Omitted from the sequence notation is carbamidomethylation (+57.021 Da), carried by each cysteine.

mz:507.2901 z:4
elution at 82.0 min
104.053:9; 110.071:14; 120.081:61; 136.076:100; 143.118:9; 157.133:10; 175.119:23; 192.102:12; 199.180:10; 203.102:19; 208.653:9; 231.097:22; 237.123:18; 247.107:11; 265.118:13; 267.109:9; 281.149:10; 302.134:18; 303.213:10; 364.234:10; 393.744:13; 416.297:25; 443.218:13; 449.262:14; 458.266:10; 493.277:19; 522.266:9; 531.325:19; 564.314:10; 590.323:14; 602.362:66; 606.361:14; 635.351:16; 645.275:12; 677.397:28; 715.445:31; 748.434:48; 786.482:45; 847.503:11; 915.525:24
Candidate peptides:
1. LIHELAAVYTEAIADIKR [high, 99%]
PTMs: none
Molecular formula: C92H152N24O27
Error: +2.7 ppm
Taxon: Homo sapiens
Measured neutral mass: 2025.131 Da
Annotated peaks: 110.071 = immonium H, 136.076 = immonium Y, 175.119 = y1, 199.180 = a2, 203.102 = int. TE-CO, 208.653 = y3++, 231.097 = int. TE, 237.123 = int. YT-CO, 247.107 = int. YT-H2O, 265.118 = int. YT, 267.109 = int. HE, 302.134 = int. TEA, 303.213 = y2, 364.234 = b3, 393.744 = y7++, 416.297 = y3, 449.262 = y8-H2O++, 458.266 = y8++, 493.277 = b4, 531.325 = y4, 590.323 = y10++, 602.362 = y5, 606.361 = b5, 677.397 = b6, 715.445 = y6, 748.434 = b7, 786.482 = y7, 847.503 = b8, 915.525 = y8

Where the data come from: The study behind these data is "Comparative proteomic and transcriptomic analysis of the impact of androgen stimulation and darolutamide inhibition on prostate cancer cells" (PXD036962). Organism of origin: Homo sapiens. Androgen-sensitive VCaP prostate cancer cells were stimulated with the synthetic androgen R1881 and treated with the AR antagonist darolutamide, and profiled by label-free proteomics at two time points. The study compares protein responses with transcript responses to androgen stimulation and AR inhibition. Experimental condition: strain: VCaP; material: prostate cancer cell line. The proteins underwent trypsin digestion. The mass spectrometer used was Q Exactive Plus, with HCD as the fragmentation method.